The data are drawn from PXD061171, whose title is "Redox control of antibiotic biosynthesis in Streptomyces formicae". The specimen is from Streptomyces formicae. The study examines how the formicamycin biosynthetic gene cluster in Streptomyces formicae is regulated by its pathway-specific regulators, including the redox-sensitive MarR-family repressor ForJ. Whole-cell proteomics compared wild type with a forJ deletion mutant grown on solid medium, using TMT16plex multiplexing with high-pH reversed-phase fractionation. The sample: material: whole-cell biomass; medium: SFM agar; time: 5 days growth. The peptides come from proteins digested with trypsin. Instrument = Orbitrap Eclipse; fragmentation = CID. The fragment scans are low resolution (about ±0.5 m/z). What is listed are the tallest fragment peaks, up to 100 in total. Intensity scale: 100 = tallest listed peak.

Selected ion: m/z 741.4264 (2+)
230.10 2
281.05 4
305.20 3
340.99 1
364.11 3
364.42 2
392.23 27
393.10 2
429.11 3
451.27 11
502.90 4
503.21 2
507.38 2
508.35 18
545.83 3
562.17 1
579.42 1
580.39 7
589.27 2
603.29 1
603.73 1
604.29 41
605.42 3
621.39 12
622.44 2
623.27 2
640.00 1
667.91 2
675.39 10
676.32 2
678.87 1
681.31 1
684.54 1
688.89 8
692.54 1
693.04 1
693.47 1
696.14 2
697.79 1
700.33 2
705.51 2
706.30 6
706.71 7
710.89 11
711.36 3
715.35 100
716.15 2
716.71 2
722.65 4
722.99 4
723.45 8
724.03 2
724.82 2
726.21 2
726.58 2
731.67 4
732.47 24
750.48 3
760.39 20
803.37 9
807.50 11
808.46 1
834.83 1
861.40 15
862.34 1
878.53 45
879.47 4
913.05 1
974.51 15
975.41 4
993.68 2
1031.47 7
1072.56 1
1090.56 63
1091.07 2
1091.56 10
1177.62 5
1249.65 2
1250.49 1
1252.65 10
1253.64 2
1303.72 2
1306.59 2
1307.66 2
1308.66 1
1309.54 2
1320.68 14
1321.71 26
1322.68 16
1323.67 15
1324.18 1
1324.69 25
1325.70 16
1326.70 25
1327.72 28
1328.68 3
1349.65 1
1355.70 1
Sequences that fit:
  [TMTpro]-SPDAGELGK[TMTpro] (prob. 99%)
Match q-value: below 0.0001 | Protein: Secreted protein (KY5_4572c, A0A291QCS6) | Position in protein: 223-231 | Taxon: Streptomyces formicae
Annotated peaks:
| m/z | ion |
|---|---|
| 451.27 | y1 |
| 508.35 | y2 |
| 621.39 | y3 |
| 750.48 | y4 |
| 807.50 | y5 |
| 878.53 | y6 |
| 1090.56 | y8 |
| 545.83 | y8++ |
| 392.23 | b1 |
| 604.29 | b3 |
| 675.39 | b4 |
| 861.40 | b6 |
| 974.51 | b7 |
| 1031.47 | b8 |
| 715.35 | b5-NH3 |
| 364.11 | a1 |
| 393.10 | b1 iso1 |
| 605.42 | b3 iso1 |
| 622.44 | y3 iso1 |
| 676.32 | b4 iso1 |
| 808.46 | y5 iso1 |
| 862.34 | b6 iso1 |
| 879.47 | y6 iso1 |
| 975.41 | b7 iso1 |